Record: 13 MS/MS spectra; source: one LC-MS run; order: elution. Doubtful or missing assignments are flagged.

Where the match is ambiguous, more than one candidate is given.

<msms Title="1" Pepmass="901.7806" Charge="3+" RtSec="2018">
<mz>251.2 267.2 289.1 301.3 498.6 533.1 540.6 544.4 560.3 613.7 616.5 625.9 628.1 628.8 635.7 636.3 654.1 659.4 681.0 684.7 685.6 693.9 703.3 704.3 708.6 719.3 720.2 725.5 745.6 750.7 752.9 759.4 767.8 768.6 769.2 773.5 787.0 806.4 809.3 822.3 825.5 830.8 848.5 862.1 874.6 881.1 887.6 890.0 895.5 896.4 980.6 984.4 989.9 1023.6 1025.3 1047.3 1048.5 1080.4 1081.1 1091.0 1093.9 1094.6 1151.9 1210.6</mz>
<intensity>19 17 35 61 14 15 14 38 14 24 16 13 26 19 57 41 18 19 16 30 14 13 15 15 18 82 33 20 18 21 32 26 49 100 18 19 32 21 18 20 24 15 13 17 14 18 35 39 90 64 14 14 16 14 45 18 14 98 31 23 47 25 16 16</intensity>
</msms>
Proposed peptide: TQDATHGNSLSHRVP[+15.9949]GSIGQNQTPGK - 0.35
Fragment ions: 301.3 [y_3]; 636.3 [b_6-H2O]; 703.3 [b_13++]; 752.9 [b_14++]; 809.3 [b_15++]; 825.5 [b_8]; 1025.3 [b_10 or y_20++]; 1151.9 [b_22++]

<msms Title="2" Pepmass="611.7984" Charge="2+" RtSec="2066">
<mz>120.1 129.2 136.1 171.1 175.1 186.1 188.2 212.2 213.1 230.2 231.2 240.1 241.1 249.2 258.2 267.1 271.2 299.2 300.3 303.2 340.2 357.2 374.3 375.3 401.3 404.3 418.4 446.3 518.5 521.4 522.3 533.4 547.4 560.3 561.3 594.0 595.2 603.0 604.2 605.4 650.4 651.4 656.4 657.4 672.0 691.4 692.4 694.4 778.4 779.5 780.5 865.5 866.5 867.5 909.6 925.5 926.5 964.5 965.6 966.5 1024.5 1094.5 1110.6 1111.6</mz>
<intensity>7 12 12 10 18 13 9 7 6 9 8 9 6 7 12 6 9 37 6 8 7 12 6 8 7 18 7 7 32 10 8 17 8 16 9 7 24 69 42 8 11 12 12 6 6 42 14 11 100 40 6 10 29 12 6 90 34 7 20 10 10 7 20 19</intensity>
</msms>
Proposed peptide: QEVSQEFAQR selected as M+1 - 0.99
Elemental formula: C51H80N16O19; Bonds covered: 9 of 9; Residues the ladder does not order: none
Fragment ions: 120.1 [immonium F]; 175.1 [y_1]; 230.2 [a_2]; 240.1 [b_2-H2O]; 258.2 [b_2]; 303.2 [y_2]; 340.2 [b_3-NH3]; 357.2 [b_3]; 374.3 [y_3]; 521.4 [y_4]; 547.4 [y_9++]; 650.4 [y_5]; 778.4 [y_6]; 779.5 [y_6 isotope]; 865.5 [y_7]; 964.5 [y_8]

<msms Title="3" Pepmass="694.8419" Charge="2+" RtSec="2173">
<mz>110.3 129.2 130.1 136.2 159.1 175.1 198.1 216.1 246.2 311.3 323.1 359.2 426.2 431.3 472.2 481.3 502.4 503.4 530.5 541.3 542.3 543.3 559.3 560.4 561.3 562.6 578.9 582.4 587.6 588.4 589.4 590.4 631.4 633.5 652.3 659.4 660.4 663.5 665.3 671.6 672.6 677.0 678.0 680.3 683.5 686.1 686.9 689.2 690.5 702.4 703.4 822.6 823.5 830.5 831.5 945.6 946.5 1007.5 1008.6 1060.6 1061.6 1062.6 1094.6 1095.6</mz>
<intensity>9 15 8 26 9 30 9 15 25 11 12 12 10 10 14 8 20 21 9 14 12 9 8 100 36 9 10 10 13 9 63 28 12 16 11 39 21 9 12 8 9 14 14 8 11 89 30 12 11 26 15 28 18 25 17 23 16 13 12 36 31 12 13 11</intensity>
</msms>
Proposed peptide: QSLN[+0.9840]DQISAQQR - 0.98
Elemental formula: C55H93N19O23; Bonds covered: 9 of 11; Residues the ladder does not order: Q1-S2
Fragment ions: 175.1 [y_1]; 198.1 [b_2-H2O]; 216.1 [b_2]; 311.3 [b_3-H2O]; 426.2 [b_4-H2O]; 431.3 [y_3]; 502.4 [y_4]; 541.3 [b_5-H2O]; 559.3 [b_5]; 587.6 [y_10++]; 589.4 [y_5]; 590.4 [y_5 isotope]; 686.1 [precursor-H2O++]; 702.4 [y_6]; 703.4 [y_6 isotope]; 830.5 [y_7]; 831.5 [y_7 isotope]; 945.6 [y_8]; 946.5 [y_8 isotope]; 1060.6 [y_9]

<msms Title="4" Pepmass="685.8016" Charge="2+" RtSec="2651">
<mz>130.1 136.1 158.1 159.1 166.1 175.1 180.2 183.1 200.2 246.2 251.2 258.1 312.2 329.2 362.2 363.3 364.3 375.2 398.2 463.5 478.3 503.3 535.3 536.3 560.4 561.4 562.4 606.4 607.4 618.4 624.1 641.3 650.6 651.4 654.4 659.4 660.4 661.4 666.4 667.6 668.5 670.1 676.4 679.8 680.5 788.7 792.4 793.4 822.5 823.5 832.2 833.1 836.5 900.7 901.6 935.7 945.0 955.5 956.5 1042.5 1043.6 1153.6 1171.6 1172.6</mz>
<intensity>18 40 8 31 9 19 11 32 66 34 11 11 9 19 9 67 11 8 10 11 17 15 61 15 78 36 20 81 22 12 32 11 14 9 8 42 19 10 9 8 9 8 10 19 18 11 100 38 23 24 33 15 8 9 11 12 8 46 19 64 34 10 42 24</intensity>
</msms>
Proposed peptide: AQESYWAGN[+0.9840]STR - 0.99
Elemental formula: C58H83N17O22; Bonds covered: 10 of 11; Residues the ladder does not order: S10-T11
Fragment ions: 136.1 [immonium Y]; 158.1 [y_1-NH3]; 159.1 [immonium W]; 175.1 [y_1]; 183.1 [b_2-NH3]; 200.2 [b_2]; 312.2 [b_3-NH3]; 329.2 [b_3]; 363.3 [y_3]; 364.3 [y_3 isotope]; 398.2 [b_4-H2O]; 478.3 [y_4]; 535.3 [y_5]; 536.3 [y_5 isotope]; 606.4 [y_6]; 607.4 [y_6 isotope]; 650.6 [y_11++]; 792.4 [y_7]; 793.4 [y_7 isotope]; 836.5 [b_7]; 955.5 [y_8]; 956.5 [y_8 isotope]; 1042.5 [y_9]; 1043.6 [y_9 isotope]; 1153.6 [y_10-H2O]; 1171.6 [y_10]; 1172.6 [y_10 isotope]

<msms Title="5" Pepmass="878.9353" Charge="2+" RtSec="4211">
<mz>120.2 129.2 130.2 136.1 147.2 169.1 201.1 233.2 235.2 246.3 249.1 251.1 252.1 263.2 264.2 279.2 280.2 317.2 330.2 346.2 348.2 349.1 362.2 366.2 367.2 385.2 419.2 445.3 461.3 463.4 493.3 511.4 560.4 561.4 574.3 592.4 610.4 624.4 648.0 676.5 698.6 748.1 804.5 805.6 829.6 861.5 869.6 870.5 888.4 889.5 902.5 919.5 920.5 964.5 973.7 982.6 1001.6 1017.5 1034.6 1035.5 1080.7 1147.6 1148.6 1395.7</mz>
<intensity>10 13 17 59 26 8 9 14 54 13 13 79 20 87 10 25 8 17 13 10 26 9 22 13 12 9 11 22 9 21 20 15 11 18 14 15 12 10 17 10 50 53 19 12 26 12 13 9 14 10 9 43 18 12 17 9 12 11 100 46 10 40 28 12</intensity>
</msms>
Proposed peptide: VYVTFLN[+0.9840]DKDEDAVK - 0.95
Elemental formula: C79H121N17O28; Bonds covered: 13 of 14; Residues the ladder does not order: E11-D12
Fragment ions: 120.2 [immonium F]; 129.2 [y_1-H2O]; 130.2 [y_1-NH3]; 136.1 [immonium Y]; 147.2 [y_1]; 235.2 [a_2]; 246.3 [y_2]; 263.2 [b_2]; 317.2 [y_3]; 362.2 [b_3]; 445.3 [b_4-H2O]; 463.4 [b_4]; 561.4 [y_5]; 574.3 [y_10++]; 592.4 [b_5-H2O]; 610.4 [b_5]; 648.0 [y_11++]; 676.5 [y_6]; 698.6 [y_12++]; 748.1 [y_13++]; 804.5 [y_7]; 805.6 [y_7 isotope]; 829.6 [y_14++]; 902.5 [y_8-NH3]; 919.5 [y_8]; 920.5 [y_8 isotope]; 1017.5 [y_9-NH3]; 1034.6 [y_9]; 1035.5 [y_9 isotope]; 1147.6 [y_10]; 1148.6 [y_10 isotope]; 1395.7 [y_12]

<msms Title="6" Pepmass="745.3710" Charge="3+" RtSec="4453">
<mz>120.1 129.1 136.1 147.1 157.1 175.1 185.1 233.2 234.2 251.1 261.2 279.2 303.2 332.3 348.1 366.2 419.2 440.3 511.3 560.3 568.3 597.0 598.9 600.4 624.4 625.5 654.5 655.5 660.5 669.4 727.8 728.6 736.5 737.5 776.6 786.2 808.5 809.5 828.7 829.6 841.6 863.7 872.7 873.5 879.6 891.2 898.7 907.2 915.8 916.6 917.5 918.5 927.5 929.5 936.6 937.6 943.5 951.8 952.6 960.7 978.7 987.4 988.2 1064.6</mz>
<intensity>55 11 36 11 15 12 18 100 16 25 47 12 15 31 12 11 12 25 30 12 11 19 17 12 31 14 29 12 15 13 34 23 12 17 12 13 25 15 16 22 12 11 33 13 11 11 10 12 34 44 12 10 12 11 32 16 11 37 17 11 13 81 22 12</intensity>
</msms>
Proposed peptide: FIAASSSDFN[+0.9840]GAQGAAILAHQR selected as M+1 - 0.90
Elemental formula: C97H149N29O32; Bonds covered: 18 of 21; Residues the ladder does not order: F1-I2, S6-D8
Fragment ions: 120.1 [immonium F]; 157.1 [y_1-H2O]; 175.1 [y_1]; 233.2 [a_2]; 261.2 [b_2]; 303.2 [y_2]; 332.3 [b_3]; 440.3 [y_3]; 511.3 [y_4]; 568.3 [y_11++]; 597.0 [y_12++]; 624.4 [y_5]; 625.5 [y_5 isotope]; 654.5 [y_13++]; 727.8 [y_14++]; 737.5 [y_6]; 808.5 [y_7]; 809.5 [y_7 isotope]; 872.7 [y_17++]; 879.6 [y_8]; 915.8 [y_18++]; 936.6 [y_9]; 937.6 [y_9 isotope]; 951.8 [y_19++]; 987.4 [y_20++]; 1064.6 [y_10]

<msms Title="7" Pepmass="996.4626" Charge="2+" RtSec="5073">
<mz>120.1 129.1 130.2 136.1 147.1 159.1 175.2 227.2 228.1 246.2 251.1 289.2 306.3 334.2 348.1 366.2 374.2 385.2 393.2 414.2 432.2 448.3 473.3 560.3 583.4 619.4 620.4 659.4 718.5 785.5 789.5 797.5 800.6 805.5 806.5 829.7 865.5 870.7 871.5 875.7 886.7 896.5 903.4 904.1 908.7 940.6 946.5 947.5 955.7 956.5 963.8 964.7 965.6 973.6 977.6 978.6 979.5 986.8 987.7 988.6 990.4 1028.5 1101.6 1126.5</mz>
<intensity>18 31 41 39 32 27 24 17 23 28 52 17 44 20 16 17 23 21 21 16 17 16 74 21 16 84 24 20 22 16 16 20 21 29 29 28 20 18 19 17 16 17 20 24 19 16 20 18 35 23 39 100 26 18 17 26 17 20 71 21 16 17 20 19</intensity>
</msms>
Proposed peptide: WFNTNYHYM[+15.9949]VPEFVK selected as M+1 - 0.99
Elemental formula: C96H127N21O24S; Bonds covered: 10 of 14; Residues the ladder does not order: W1-F2, T4-Y6, P11-E12
Fragment ions: 120.1 [immonium F]; 129.1 [y_1-H2O]; 130.2 [y_1-NH3]; 136.1 [immonium Y]; 147.1 [y_1]; 228.1 [y_2-H2O]; 246.2 [y_2]; 306.3 [a_2]; 334.2 [b_2]; 393.2 [y_3]; 448.3 [b_3]; 583.4 [y_9++]; 619.4 [y_5]; 620.4 [y_5 isotope]; 718.5 [y_6]; 829.7 [y_13++]; 865.5 [y_7]; 946.5 [b_7-NH3]; 1028.5 [y_8]; 1126.5 [b_8]

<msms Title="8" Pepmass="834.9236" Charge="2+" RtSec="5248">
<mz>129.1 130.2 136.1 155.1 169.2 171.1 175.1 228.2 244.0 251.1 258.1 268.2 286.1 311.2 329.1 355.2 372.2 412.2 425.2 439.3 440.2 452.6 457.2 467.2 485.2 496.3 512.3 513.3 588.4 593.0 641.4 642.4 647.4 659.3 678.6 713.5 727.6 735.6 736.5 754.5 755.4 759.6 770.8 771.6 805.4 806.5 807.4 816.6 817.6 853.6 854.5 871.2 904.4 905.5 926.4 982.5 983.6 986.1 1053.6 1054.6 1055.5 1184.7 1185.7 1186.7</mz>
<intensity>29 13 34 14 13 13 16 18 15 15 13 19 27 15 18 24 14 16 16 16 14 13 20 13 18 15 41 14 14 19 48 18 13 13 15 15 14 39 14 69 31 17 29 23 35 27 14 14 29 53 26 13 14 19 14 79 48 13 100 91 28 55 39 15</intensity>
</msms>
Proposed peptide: GAAN[+0.9840]GLMAEVLESHIR - 0.85
Elemental formula: C70H117N21O24S; Bonds covered: 12 of 15; Residues the ladder does not order: G1-A2, N4-G5, H14-I15
Fragment ions: 129.1 [b_2]; 175.1 [y_1]; 355.2 [b_5-NH3]; 372.2 [b_5]; 425.2 [y_3]; 457.2 [a_6]; 467.2 [b_6-H2O]; 485.2 [b_6]; 512.3 [y_4]; 513.3 [y_4 isotope]; 593.0 [y_10++]; 641.4 [y_5]; 642.4 [y_5 isotope]; 659.3 [a_8]; 735.6 [y_13++]; 754.5 [y_6]; 755.4 [y_6 isotope]; 853.6 [y_7]; 854.5 [y_7 isotope]; 982.5 [y_8]; 983.6 [y_8 isotope]; 1053.6 [y_9]; 1184.7 [y_10]; 1185.7 [y_10 isotope]

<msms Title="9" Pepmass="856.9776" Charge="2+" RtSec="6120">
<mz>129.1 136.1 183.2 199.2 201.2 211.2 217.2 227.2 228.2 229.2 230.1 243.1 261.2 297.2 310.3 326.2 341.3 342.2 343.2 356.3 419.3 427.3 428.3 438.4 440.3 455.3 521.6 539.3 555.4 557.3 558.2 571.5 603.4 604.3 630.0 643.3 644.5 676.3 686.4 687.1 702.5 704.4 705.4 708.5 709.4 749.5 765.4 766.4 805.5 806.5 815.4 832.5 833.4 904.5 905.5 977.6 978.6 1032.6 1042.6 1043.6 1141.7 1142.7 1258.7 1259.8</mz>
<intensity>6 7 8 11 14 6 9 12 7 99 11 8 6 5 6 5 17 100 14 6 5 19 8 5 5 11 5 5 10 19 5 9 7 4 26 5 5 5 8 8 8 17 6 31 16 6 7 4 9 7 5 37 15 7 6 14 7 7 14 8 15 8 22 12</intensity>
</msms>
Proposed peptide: VELLPENSEFKPIVV - 0.99
Elemental formula: C80H129N17O24; Bonds covered: 8 of 14; Residues the ladder does not order: V1-E2, P5-E6, N7-E9, P12-I13
Fragment ions: 199.2 [y_2-H2O]; 201.2 [a_2]; 211.2 [b_2-H2O]; 217.2 [y_2]; 229.2 [b_2]; 342.2 [b_3]; 427.3 [y_4]; 455.3 [b_4]; 555.4 [y_5]; 630.0 [y_11++]; 686.4 [y_12++]; 702.5 [y_6]; 1032.6 [y_9]; 1258.7 [y_11]; 1259.8 [y_11 isotope]

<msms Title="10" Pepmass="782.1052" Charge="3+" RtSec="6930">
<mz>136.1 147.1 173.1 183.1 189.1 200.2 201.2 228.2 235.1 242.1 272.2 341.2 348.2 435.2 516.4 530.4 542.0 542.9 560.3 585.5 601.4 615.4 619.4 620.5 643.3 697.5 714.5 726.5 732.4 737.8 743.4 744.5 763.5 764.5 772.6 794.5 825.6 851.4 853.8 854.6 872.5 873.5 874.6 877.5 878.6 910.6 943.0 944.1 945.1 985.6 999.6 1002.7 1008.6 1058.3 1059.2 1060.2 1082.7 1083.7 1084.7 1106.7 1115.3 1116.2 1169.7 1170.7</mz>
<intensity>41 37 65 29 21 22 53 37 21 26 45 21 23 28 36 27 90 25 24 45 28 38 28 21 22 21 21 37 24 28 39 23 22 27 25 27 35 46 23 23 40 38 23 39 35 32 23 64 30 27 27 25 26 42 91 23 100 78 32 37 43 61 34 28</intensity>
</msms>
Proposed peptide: TVAYIAIGSNLASPLEQVNAALK selected as M+1 - 0.99
Elemental formula: C105H175N27O33; Bonds covered: 13 of 22; Residues the ladder does not order: T1-V2, I5-A6, G8-A12, N19-L22
Fragment ions: 136.1 [immonium Y]; 147.1 [y_1]; 173.1 [a_2]; 183.1 [b_2-H2O]; 201.2 [b_2]; 272.2 [b_3]; 435.2 [b_4]; 516.4 [y_5]; 530.4 [b_5-H2O]; 542.0 [y_10++]; 585.5 [y_11++]; 601.4 [b_6-H2O]; 615.4 [y_6]; 619.4 [b_6]; 714.5 [b_7-H2O]; 732.4 [b_7]; 743.4 [y_7]; 744.5 [y_7 isotope]; 872.5 [y_8]; 985.6 [y_9]; 1082.7 [y_10]; 1083.7 [y_10 isotope]; 1169.7 [y_11]; 1170.7 [y_11 isotope]

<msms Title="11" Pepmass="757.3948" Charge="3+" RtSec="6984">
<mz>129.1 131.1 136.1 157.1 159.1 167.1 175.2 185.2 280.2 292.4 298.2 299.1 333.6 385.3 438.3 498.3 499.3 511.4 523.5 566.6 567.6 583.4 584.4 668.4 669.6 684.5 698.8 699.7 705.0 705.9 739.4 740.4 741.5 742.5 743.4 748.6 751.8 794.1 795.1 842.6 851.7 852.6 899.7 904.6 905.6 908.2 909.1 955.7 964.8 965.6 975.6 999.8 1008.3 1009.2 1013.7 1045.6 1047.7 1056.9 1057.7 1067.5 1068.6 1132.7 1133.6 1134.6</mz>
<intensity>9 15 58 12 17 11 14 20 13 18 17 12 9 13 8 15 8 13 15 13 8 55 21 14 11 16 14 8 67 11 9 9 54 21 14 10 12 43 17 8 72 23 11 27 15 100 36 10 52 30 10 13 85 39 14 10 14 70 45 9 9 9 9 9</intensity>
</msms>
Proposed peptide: ASPSLLDGIVVEYYGTPTPLR with a sodium ion in place of a proton (+21.982 Da) (unlocalised) - 0.90
Fragment ions: 131.1 [a_2]; 136.1 [immonium Y]; 159.1 [b_2]; 175.2 [y_1]; 292.4 [y_5++]; 385.3 [y_3]; 438.3 [b_5-H2O]; 583.4 [y_5]; 584.4 [y_5 isotope]; 684.5 [y_6 or b_7]; 741.5 [y_7]; 742.5 [y_7 isotope]; 751.8 [precursor-H2O+++]; 794.1 [y_14++ or b_15++]; 842.6 [y_15-H2O++]; 851.7 [y_15++]; 904.6 [y_8]; 905.6 [y_8 isotope]; 908.2 [y_16++]; 955.7 [y_17-H2O++]; 964.8 [y_17++]; 1008.3 [y_18++]; 1047.7 [y_19-H2O++]; 1056.9 [y_19++]; 1067.5 [y_9]

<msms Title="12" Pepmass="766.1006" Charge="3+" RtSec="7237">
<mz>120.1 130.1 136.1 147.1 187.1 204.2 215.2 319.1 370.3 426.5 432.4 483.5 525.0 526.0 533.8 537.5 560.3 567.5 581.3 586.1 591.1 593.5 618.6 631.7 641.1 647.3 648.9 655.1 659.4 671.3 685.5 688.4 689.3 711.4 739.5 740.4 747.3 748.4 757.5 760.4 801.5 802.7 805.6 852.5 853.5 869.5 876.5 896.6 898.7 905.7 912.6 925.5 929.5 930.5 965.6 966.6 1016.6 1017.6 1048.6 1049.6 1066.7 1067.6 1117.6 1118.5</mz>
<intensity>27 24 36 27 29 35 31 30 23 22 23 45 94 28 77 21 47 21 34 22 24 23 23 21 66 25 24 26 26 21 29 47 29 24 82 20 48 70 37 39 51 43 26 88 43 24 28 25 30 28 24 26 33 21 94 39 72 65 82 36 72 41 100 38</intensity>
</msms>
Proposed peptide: RPAVLSDLLTITSQLQQLN[+0.9840]GK - 0.99
Elemental formula: C100H174N28O33; Bonds covered: 15 of 20; Residues the ladder does not order: R1-L5, S6-D7
Fragment ions: 130.1 [y_1-NH3]; 147.1 [y_1]; 187.1 [y_2-NH3]; 204.2 [y_2]; 319.1 [y_3]; 370.3 [b_7++]; 432.4 [y_4]; 483.5 [b_9++]; 533.8 [b_10++]; 537.5 [b_5]; 560.3 [y_5]; 641.1 [b_12++]; 671.3 [y_6-NH3]; 688.4 [y_6]; 711.4 [a_7]; 739.5 [b_7]; 740.4 [b_7 isotope]; 748.4 [b_14++]; 760.4 [precursor-H2O+++]; 801.5 [y_7]; 852.5 [b_8]; 853.5 [b_8 isotope]; 912.6 [y_8-NH3]; 929.5 [y_8]; 930.5 [y_8 isotope]; 965.6 [b_9]; 966.6 [b_9 isotope]; 1016.6 [y_9]; 1066.7 [b_10]; 1067.6 [b_10 isotope]; 1117.6 [y_10]; 1118.5 [y_10 isotope]

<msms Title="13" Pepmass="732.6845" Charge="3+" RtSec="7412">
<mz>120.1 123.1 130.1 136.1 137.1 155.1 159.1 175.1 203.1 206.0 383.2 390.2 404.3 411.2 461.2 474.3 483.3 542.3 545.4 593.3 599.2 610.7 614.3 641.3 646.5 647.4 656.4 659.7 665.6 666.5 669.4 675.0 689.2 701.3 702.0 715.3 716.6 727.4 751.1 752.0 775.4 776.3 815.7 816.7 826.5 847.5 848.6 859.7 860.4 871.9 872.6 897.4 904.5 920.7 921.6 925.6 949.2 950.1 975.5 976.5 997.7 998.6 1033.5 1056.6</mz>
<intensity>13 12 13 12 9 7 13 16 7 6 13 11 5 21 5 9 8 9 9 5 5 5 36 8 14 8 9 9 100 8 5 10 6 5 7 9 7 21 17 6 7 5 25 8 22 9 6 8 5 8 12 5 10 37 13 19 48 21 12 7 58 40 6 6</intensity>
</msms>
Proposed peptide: unassigned

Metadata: Cleavage enzyme: trypsin. These are HCD spectra acquired on Orbitrap Fusion. Expect fragment mass errors of up to 0.5 m/z.